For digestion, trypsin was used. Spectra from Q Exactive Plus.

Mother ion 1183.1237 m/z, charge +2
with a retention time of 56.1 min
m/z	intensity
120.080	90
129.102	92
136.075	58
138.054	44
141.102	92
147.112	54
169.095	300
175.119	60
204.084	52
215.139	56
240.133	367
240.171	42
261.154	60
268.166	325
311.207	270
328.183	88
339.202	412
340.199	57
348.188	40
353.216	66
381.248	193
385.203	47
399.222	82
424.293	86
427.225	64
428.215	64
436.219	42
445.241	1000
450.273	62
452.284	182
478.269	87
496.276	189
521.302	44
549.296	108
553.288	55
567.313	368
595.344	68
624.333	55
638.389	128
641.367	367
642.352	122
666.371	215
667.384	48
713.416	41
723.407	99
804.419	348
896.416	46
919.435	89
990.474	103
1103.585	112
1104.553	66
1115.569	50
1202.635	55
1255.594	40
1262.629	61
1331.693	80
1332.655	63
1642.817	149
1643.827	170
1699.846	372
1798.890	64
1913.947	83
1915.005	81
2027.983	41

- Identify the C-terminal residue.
  Lysine, K.

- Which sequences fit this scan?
  - APAVLDVGPDVEVLADYPVPSNK | 99%

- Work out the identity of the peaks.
  - y4, 445.241
- b4, 339.202
- y16, 1699.846
- b6, 567.313
- b3, 240.133
- y6, 641.367
- y7, 804.419
- internal PAV, 268.166
- b2, 169.095
- a4, 311.207
- b7, 666.371
- internal PAVL, 381.248
- internal PAVLD, 496.276
- b5, 452.284
- y15 M+1, 1643.827
- y15, 1642.817
- y10, 1103.585
- b6-H2O, 549.296
- y9, 990.474
- b8, 723.407
- a2, 141.102
- y1-H2O, 129.102
- y8, 919.435
- internal VLD, 328.183
- a5, 424.293
- y18, 1913.947
- internal AVLD, 399.222
- y12, 1331.693
- internal PAVLDV, 595.344
- y4-NH3, 428.215
- y17, 1798.890
- y4-H2O, 427.225
- y2, 261.154
- immonium Y, 136.075
- y11, 1202.635
- y6-NH3, 624.333
- y1, 147.112
- internal LDVG, 385.203
- y3, 348.188

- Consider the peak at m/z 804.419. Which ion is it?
  The signal at m/z 804.419 corresponds to y7, namely the last 7 residues (YPVPSNK), charge 1+.

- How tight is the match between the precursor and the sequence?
  Calculated m/z: 1183.1179; error: +4.9 ppm.

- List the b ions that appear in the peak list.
  b2, b3, b4, b5, b6, b7 and b8.